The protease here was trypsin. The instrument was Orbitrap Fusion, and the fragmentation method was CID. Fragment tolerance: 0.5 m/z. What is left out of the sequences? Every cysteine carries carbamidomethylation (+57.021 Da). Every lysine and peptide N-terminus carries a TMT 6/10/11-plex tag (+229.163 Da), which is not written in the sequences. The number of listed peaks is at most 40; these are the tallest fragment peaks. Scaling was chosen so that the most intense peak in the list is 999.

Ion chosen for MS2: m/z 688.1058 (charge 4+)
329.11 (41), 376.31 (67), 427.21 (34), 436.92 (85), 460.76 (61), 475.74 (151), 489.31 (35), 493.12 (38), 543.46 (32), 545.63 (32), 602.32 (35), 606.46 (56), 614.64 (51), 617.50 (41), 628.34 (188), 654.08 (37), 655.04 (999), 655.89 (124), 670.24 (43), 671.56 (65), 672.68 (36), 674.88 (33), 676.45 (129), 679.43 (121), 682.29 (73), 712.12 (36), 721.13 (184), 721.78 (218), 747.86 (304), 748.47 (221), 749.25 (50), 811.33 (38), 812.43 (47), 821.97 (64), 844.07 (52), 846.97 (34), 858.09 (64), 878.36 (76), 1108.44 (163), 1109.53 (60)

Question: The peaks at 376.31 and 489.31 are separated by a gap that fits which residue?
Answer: The spacing comes out at 113.00. That corresponds to leucine or isoleucine (L/I), residue mass 113.08.

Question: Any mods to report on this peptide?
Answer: Nope.

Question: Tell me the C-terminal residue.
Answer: Lysine, i.e. K.

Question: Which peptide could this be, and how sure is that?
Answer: VTGDFEDDFDAPFNPHLNLK 99%

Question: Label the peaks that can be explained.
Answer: b1 = 329.11, y1 = 376.31, y5^2 = 427.21, y6^2 = 475.74, y2 = 489.31, b4 = 602.32, y8^2 = 606.46, b9^2 = 628.34, y9^2 = 655.04, b11^2 = 721.78, y11^2 = 747.86, b6 = 878.36, b8 = 1108.44, b8 iso1 = 1109.53

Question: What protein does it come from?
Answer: Rho GTPase-activating protein SYDE1 (SYDE1, Q6ZW31), residues 695 to 714.

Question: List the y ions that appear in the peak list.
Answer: y1, y2, y5, y6, y8, y9 and y11.

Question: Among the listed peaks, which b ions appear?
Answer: b1, b4, b6, b8, b9 and b11.

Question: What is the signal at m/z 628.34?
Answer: Ion: b9^2. m/z: 628.34. Corresponds to the first 9 residues (VTGDFEDDF), charge 2+.